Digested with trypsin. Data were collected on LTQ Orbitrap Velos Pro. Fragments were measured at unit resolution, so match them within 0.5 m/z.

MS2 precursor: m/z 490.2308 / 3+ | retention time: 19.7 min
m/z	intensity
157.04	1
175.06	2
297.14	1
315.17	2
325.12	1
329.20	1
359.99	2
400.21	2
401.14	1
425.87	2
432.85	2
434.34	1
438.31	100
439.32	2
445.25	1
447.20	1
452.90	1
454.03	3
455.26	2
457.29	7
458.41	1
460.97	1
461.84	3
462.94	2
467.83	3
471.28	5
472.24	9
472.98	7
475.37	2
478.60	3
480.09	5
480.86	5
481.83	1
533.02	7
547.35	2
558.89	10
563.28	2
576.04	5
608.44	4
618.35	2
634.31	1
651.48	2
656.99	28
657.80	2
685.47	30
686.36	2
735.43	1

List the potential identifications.
VGPVGHQC[Carbamidomethyl]AEC[Carbamidomethyl]VR (confidence 99%)

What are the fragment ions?
175.06 -> y1+ | 563.28 -> y4+ | 461.84 -> y7++ | 558.89 -> y9++ | 608.44 -> y10++ | 656.99 -> y11++ | 438.31 -> y11+++ | 685.47 -> y12++ | 547.35 -> b6+

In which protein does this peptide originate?
Rhomboid protease 1 (E2IBS7), residues 38 to 50.

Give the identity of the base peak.
The signal at m/z 438.31 is annotated y11+++: the last 11 residues (PVGHQCAECVR), charge 3+.